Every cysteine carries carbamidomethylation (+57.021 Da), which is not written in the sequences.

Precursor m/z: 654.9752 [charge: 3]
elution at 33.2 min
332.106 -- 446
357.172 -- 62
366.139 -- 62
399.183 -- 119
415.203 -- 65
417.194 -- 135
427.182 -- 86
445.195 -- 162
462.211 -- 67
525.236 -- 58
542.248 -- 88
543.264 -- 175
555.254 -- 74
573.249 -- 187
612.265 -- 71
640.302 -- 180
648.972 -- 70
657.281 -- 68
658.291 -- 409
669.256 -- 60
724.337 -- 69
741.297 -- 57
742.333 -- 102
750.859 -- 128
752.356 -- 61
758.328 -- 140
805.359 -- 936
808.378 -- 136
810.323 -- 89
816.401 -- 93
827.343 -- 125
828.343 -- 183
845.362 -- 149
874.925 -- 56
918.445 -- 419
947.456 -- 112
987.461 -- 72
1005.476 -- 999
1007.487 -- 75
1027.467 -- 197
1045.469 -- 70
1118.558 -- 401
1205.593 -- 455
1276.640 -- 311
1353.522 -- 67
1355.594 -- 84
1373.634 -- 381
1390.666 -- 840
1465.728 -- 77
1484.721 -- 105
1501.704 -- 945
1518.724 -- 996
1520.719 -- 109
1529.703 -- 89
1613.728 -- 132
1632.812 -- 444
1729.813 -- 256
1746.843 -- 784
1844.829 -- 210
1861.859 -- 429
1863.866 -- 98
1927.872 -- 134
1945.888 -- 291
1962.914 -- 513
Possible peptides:
1. TDDLQNASLSLFDQMHK | 0.99
PTMs: none | Elemental formula: C83H131N23O30S | Monoisotopic mass: 1961.9153 Da | Mass error: -5.9 ppm | Matched intensity: 79% | Bonds covered: 14 of 16 | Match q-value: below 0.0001 | Protein match: Iron-sulfur cluster biogenesis chaperone, mitochondrial (PDIGIT_LOCUS10318, A0A9W4UK86) | Location: 636-652 | Neutral mass: 1961.904 Da | Residues whose order the peaks leave open: M15-K17
Peak labels: 332.106 (b3); 357.172 (DLQ internal); 415.203 (y3); 417.194 (a4); 427.182 (b4-H2O); 445.195 (b4); 543.264 (y4); 573.249 (b5); 648.972 (prec-H2O³⁺); 658.291 (y5); 741.297 (b7-NH3); 750.859 (y13-H2O²⁺); 758.328 (b7); 805.359 (y6); 816.401 (y14²⁺); 827.343 (b8-H2O); 828.343 (b8-NH3); 845.362 (b8); 918.445 (y7); 987.461 (y8-H2O); 1005.476 (y8); 1027.467 (b10-H2O); 1045.469 (b10); 1118.558 (y9); 1205.593 (y10); 1276.640 (y11); 1373.634 (y12-NH3); 1390.666 (y12); 1501.704 (y13-NH3); 1518.724 (y13); 1729.813 (y15-NH3); 1746.843 (y15); 1844.829 (y16-NH3); 1861.859 (y16); 1962.914 (prec)

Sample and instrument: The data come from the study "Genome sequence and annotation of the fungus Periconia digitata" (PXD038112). Origin (species): Periconia digitata. The sample: strain: Y3 (CNCM I-4278); material: mycelium. Peptides were produced with trypsin as the protease. Instrument of acquisition: timsTOF Pro.